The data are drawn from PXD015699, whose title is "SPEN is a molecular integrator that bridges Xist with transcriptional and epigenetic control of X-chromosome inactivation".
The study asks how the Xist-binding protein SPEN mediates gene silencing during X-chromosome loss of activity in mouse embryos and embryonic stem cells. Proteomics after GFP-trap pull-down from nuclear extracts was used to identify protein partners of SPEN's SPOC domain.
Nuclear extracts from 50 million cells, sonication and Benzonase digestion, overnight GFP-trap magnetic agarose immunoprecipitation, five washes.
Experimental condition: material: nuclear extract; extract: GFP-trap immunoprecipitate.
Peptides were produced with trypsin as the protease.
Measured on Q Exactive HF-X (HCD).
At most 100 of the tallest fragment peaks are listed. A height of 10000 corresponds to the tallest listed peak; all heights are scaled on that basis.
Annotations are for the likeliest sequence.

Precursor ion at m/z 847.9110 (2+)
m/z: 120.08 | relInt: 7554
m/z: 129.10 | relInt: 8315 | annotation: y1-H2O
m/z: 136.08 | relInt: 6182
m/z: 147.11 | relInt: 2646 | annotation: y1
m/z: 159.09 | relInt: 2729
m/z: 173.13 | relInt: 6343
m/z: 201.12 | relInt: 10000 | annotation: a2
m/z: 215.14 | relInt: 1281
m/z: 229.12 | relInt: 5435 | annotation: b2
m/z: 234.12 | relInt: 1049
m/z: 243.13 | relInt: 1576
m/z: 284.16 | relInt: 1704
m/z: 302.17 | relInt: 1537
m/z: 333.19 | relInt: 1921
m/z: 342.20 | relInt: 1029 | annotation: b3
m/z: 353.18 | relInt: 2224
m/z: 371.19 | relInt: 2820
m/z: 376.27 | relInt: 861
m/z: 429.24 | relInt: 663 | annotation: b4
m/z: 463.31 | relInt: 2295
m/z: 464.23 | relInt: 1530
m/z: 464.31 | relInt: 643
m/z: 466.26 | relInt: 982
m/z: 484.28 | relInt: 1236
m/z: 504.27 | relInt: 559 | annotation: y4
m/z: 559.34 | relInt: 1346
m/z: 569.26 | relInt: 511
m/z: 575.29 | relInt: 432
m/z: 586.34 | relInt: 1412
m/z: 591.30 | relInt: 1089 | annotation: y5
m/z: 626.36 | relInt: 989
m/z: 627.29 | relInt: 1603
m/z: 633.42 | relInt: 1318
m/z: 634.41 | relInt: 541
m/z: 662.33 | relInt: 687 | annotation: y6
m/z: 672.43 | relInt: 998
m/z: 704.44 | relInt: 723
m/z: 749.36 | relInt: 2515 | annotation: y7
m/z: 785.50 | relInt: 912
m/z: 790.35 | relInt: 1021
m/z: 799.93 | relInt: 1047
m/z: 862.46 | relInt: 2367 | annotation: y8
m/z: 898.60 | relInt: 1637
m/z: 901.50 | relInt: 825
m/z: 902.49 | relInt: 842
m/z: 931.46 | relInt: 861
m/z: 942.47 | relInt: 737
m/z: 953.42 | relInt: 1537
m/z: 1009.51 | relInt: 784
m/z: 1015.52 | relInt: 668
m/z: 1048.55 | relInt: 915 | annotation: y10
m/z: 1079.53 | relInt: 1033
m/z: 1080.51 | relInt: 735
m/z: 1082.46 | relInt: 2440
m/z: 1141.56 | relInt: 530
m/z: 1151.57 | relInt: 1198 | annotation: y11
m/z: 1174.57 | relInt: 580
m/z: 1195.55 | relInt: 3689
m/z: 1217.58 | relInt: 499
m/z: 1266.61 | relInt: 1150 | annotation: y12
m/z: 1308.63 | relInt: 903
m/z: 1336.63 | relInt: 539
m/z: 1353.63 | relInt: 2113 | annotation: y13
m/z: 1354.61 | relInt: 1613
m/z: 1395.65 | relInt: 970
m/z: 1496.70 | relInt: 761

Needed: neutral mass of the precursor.
Applying (m/z − 1.00728) × 2 yields 1693.807 Da.

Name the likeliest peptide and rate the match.
  DLLSDCSVISASLEDK (prob. 99%)

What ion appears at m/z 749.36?
What appears at m/z 749.36 is y7, namely the last 7 residues (SASLEDK), charge 1+.

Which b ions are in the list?
b2, b3 and b4.